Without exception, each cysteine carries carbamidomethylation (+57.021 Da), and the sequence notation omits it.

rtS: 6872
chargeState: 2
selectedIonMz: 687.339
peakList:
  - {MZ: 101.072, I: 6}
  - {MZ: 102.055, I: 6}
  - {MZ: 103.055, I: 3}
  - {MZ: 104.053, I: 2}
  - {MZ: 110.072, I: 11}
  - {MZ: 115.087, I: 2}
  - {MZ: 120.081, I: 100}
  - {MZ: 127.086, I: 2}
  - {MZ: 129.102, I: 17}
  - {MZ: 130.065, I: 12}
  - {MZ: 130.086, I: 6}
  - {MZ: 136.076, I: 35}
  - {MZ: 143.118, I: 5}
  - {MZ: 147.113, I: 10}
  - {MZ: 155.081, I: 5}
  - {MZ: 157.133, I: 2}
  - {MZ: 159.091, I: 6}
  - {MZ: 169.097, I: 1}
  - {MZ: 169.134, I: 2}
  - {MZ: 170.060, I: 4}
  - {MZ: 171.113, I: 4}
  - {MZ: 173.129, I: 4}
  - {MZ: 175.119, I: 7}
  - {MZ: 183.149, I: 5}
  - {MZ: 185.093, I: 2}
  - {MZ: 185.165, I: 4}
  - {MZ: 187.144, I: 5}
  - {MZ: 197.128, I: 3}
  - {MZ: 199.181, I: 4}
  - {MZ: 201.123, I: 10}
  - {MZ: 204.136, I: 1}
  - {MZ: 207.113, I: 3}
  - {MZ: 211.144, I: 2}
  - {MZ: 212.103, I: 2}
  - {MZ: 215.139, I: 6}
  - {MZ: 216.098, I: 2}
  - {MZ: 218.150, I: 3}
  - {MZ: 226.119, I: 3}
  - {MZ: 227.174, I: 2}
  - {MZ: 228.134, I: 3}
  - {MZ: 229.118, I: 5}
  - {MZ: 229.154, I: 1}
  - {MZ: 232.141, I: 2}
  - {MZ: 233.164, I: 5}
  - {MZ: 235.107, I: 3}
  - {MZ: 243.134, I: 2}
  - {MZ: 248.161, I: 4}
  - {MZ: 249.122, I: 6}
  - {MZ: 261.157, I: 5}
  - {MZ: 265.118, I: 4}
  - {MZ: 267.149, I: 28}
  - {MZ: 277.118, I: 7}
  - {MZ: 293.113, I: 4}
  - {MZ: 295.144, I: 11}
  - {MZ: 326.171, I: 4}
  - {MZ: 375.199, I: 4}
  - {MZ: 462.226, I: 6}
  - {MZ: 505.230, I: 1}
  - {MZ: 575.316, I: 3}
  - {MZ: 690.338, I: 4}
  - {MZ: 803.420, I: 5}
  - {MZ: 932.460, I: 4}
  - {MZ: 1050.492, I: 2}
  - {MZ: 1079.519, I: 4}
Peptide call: FFFELDLSNNK
How sure: secure
PTMs: none
Calculated monoisotopic mass: 1372.6663 Da
Intensity explained: 59%
Residues the ladder does not order: none
Peak identities: 102.06 -> E immonium, 120.08 -> F immonium, 129.10 -> y1-H2O, 130.09 -> y1-NH3, 147.11 -> y1, 173.13 -> int(LS-CO), 201.12 -> int(LS), 215.14 -> int(EL-CO), 229.12 -> int(LD), 243.13 -> int(EL), 249.12 -> int(FE-CO), 261.16 -> y2, 267.15 -> a2, 277.12 -> int(FE), 295.14 -> b2, 375.20 -> y3, 462.23 -> y4, 505.23 -> int(FELD), 575.32 -> y5, 690.34 -> y6, 803.42 -> y7, 932.46 -> y8, 1079.52 -> y9

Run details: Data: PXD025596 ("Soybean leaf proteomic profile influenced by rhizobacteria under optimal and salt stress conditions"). Sample species: Glycine max. Sample details: material: leaf; setting: growth chamber, vermiculite; time: 28 days after planting. The proteins were cleaved with trypsin. Analysis was carried out on Q Exactive HF.